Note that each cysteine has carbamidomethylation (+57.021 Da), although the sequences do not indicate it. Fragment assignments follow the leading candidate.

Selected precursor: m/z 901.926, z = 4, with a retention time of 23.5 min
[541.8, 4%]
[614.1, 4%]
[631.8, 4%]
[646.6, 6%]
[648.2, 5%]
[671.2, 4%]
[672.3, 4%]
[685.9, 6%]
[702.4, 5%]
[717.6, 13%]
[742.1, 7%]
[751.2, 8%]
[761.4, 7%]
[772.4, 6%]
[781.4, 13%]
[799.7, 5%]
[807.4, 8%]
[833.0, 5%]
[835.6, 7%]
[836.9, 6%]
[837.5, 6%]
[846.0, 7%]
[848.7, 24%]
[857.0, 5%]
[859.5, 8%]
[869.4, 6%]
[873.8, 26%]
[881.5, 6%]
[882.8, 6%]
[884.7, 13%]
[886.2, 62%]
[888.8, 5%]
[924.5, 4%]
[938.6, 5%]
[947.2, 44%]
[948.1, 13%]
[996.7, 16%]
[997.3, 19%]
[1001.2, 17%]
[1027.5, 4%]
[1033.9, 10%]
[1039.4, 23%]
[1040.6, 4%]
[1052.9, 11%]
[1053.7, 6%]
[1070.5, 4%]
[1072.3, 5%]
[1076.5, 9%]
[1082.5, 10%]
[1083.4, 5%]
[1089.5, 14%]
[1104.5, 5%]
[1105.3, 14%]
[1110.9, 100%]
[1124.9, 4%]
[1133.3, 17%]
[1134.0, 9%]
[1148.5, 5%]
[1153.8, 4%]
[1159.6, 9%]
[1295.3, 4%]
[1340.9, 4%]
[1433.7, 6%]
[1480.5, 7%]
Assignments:
717.6 y13 2+
761.4 y6
781.4 y14 2+
807.4 b13 2+
846.0 y15 2+
857.0 b14 2+
859.5 y7-NH3
947.2 y17 2+
996.7 y18 2+
1001.2 y26 3+
1039.4 y27 3+
1052.9 y19 2+
1110.9 b29 3+
1133.3 y20 2+
1433.7 y13
Possible identities:
#1 DVM[Oxidation]QN[Deamidated]HLLQMLCLVAMEKPASTNSDDVRDEK	outside chance
#2 DVM[Oxidation]Q[Deamidated]NHLLQMLCLVAMEKPASTNSDDVRDEK	outside chance
#3 DVM[Oxidation]QNHLLQ[Deamidated]MLCLVAMEKPASTNSDDVRDEK	outside chance
#4 DVMQ[Deamidated]NHLLQM[Oxidation]LCLVAMEKPASTNSDDVRDEK	outside chance
The fragments leave the site open.
Observed mass: 3603.675 Da

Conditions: Species of origin: Homo sapiens. Conditions of this sample: strain: HEK293T; material: Flag-immunopurified G6PD from cells; genotype: G6PD site-specific acetyl-lysine K408; extract: in-gel trypsin digest of G6PD band. The peptides come from proteins digested with trypsin. Spectra from LTQ Orbitrap, fragmentation method CID. The fragment scans are low resolution (about ±0.5 m/z).